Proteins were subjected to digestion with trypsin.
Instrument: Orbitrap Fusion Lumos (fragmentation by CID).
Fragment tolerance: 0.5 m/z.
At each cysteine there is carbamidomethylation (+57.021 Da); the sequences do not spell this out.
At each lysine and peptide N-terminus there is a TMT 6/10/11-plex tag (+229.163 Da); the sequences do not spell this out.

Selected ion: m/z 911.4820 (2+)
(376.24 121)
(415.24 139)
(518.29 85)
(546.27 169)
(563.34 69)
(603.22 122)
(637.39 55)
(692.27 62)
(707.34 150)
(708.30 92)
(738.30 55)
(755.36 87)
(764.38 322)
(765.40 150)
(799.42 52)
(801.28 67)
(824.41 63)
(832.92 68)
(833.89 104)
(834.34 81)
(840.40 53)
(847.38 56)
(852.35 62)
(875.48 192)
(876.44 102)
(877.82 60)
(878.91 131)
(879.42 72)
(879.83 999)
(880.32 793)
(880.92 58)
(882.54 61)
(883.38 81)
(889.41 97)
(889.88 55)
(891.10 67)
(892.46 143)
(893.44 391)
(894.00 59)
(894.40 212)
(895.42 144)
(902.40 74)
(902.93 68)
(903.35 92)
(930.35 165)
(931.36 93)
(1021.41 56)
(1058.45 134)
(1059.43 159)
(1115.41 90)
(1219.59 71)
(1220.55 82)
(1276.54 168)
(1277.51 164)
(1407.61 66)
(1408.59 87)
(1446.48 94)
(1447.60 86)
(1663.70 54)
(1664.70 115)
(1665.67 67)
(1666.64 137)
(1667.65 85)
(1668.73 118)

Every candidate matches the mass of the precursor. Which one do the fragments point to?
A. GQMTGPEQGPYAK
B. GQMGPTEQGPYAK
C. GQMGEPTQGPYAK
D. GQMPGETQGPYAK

GQMGPTEQGPYAK, choice B.

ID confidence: confident
Assignments: 376.24 (y(1)), 707.34 (y(4)), 764.38 (y(5)), 892.46 (y(6)), 1021.41 (y(7)), 1219.59 (y(9)), 1276.54 (y(10)), 1407.61 (y(11)), 415.24 (b(2)), 546.27 (b(3)), 603.22 (b(4)), 801.28 (b(6)), 930.35 (b(7)), 1058.45 (b(8)), 1115.41 (b(9)), 1446.48 (b(12)), 875.48 (y(6)-NH3), 518.29 (a(3)), 765.40 (y(5) iso1), 876.44 (y(6)-NH3 iso1), 931.36 (b(7) iso1), 1277.51 (y(10) iso1), 1447.60 (b(12) iso1)